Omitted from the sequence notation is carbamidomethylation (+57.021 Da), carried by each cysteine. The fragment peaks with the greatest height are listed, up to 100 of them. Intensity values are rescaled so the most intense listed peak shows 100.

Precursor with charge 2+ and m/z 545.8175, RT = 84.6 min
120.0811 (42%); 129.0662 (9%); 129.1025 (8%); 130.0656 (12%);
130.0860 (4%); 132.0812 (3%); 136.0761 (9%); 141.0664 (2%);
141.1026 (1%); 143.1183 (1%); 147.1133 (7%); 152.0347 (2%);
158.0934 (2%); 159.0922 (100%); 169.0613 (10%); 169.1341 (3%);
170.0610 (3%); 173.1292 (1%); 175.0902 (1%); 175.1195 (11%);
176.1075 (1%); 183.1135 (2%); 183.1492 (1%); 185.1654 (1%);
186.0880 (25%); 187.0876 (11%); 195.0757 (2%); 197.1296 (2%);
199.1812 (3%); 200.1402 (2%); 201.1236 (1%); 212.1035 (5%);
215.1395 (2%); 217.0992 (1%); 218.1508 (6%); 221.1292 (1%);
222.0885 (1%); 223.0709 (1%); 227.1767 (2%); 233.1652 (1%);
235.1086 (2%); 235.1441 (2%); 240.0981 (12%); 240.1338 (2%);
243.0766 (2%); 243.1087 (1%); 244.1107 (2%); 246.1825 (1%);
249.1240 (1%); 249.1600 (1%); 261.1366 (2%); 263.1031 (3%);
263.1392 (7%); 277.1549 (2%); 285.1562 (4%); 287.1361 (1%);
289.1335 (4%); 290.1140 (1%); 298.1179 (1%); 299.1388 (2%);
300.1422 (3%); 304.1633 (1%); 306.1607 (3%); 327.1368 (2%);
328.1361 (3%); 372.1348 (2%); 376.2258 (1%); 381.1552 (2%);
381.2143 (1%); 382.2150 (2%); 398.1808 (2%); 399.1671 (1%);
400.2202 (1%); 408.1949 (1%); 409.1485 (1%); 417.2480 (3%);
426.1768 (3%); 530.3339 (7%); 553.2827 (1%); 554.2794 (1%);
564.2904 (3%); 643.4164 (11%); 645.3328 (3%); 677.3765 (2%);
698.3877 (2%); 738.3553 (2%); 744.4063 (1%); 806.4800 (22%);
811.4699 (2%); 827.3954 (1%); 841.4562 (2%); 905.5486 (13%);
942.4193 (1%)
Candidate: GQVYLLLER
Estimated probability: 0.99
Modified residues: none
Explained intensity: 26%
Bonds covered: 7 of 8
Species: Bombyx mori
Order taken from the database: G1-Q2
Marked peaks:
b2	186.0880
y6	806.4800
y7	905.5486
y1	175.1195
y5	643.4164
b2-NH3	169.0613
immonium Y	136.0761
y4	530.3339
b3	285.1562
y3	417.2480
a2	158.0934
y3-NH3	400.2202
y2	304.1633
y2-NH3	287.1361
VYL internal	376.2258

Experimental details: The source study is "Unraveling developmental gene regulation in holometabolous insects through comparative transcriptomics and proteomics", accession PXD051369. The sample analysed here came from Bombyx mori. Experimental condition: material: whole animal; time: pupa, day 3 post-pupation; stage: pupa. The protease used was trypsin. Measured on Orbitrap Exploris 480 (HCD).